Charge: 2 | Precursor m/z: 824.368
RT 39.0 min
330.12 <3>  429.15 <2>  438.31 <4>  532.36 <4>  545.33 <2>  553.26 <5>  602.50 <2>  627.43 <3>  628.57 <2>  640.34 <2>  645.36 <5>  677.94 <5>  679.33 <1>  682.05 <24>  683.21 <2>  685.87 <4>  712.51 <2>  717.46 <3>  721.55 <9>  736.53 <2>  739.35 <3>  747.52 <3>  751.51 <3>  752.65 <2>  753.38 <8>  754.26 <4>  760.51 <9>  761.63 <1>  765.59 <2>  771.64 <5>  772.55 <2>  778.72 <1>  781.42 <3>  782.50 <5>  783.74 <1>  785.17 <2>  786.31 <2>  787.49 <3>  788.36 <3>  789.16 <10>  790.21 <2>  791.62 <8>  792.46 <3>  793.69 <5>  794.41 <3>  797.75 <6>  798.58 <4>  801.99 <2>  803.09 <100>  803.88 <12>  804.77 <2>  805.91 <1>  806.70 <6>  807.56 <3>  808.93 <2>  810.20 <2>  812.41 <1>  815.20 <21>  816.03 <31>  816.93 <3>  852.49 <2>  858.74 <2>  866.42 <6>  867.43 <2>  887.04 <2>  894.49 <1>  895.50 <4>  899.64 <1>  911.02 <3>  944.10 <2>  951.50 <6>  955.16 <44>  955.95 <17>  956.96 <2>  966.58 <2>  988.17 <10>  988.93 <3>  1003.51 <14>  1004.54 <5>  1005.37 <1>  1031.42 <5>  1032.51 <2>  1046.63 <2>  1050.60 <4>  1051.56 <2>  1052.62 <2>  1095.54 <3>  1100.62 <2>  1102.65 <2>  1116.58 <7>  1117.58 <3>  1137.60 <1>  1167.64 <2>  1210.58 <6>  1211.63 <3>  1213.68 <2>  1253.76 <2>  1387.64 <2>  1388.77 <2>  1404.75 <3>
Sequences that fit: {"(carb)-YSTHLHLAEDC(cam)MK": "85%"}
Modifications: carbamylation on the N-terminus and carbamidomethylation on C11
Theoretical neutral mass: 1646.7181 Da
Explained intensity: 22%
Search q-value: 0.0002
Protein: Syntaxin-binding protein 1 (Stxbp1, O08599)
Location: 344-356
Neutral mass: 1646.721 Da
Residues whose order the peaks leave open: T3-H4, A8-E9, C11-K13
Fragment ions: 438.31 is y3+, 553.26 is y4+, 753.38 is y6+, 866.42 is y7+, 1003.51 is y8+, 1116.58 is y9+, 677.94 is y11++, 721.55 is y12++, 532.36 is b4+, 645.36 is b5+, 782.50 is b6+, 895.50 is b7+, 1095.54 is b9+, 1210.58 is b10+, 815.20 is precursor-H2O++, 754.26 is y6+ isotope, 867.43 is y7+ isotope, 1004.54 is y8+ isotope, 1117.58 is y9+ isotope, 1211.63 is b10+ isotope

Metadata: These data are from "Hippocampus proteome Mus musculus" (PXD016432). Species sampled: Mus musculus. Digestion: trypsin. Mass spectrometer: Orbitrap Fusion ETD. Fragmentation method: CID. MS2 resolution: low (0.5 m/z tolerance).